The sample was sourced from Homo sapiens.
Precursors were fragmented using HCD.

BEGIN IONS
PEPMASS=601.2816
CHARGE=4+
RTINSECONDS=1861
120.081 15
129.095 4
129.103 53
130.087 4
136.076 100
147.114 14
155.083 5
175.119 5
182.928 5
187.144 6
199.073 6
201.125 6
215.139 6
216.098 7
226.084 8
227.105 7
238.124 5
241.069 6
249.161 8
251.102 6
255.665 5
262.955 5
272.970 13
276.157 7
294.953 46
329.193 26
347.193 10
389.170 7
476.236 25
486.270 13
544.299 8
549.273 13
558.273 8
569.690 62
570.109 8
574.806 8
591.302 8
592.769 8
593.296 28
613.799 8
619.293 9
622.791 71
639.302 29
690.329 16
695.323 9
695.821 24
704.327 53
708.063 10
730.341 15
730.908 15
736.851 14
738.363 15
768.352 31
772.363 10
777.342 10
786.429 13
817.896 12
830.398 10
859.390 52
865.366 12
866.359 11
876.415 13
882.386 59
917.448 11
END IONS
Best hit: RDLTDEEKQEYLNEYEAEK, firm
Mods: none
Formula: C102H156N26O41
Theoretical neutral mass: 2401.0921 Da
Mass error: +2.1 ppm
Cleavages seen: 13 of 18
Neutral mass: 2401.097 Da
Fragment ions:
129.10  y1-H2O
130.09  y1-NH3
136.08  imm Y
147.11  y1
187.14  internal LT-CO
215.14  internal LT
276.16  y2
347.19  y3
476.24  y4
486.27  b4
549.27  b9-H2O++
558.27  b9++
613.80  b10-H2O++
622.79  b10++
639.30  y5
695.32  b11-H2O++
695.82  b11-NH3++
704.33  b11++
730.34  b6
768.35  y6
772.36  y12++
817.90  b13++
859.39  b7
865.37  y7-NH3
882.39  y7